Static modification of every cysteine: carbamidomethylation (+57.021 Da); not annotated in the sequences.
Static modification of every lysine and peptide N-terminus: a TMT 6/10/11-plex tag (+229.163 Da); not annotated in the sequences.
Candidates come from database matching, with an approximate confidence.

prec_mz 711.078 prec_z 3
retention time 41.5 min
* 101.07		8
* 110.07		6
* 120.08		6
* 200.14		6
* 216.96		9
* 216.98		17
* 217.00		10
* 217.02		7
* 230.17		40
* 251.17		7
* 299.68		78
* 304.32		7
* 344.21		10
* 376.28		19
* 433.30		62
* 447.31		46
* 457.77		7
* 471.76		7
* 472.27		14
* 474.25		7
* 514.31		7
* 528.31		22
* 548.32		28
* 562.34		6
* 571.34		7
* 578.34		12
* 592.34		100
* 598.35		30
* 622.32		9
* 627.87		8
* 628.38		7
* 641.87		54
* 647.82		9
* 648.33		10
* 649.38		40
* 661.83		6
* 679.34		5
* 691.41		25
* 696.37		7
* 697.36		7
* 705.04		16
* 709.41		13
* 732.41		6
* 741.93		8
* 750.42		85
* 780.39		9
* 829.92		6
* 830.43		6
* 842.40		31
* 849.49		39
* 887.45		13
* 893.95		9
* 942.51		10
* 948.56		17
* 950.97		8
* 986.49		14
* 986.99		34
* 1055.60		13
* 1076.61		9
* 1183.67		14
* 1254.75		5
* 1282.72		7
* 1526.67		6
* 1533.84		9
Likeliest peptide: RPN[Deamidated]SGSLIQVVTTDGK (98%)
Modifications: deamidation on N3
Chemical formula: C86[13C]8H161N23[15N]2O30
Matched intensity: 63%
Bond coverage: 10 of 15
Measured neutral mass: 2130.212 Da
Residues the ladder does not order: R1-N3, S4-L7
Fragment assignments: 101.07 = imm. Q; 230.17 = cleaved tag; 299.68 = b3^2; 376.28 = y1; 433.30 = y2; 471.76 = b7^2; 528.31 = b8^2; 548.32 = y3; 592.34 = b9^2; 598.35 = b3; 641.87 = b10^2; 649.38 = y4; 691.41 = b11^2; 732.41 = y5-18; 741.93 = b12^2; 750.42 = y5; 849.49 = y6; 942.51 = b7; 948.56 = y7; 1055.60 = b8; 1076.61 = y8; 1183.67 = b9; 1254.75 = a10; 1282.72 = b10

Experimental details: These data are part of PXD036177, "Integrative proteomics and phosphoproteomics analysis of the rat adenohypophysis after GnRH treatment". Species of origin: Rattus norvegicus. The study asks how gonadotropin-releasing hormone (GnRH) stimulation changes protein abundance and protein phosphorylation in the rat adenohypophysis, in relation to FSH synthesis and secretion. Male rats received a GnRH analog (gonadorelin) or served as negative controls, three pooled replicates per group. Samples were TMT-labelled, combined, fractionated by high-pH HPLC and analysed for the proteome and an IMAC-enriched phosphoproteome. For digestion, trypsin was used. Acquired on Q Exactive HF with HCD.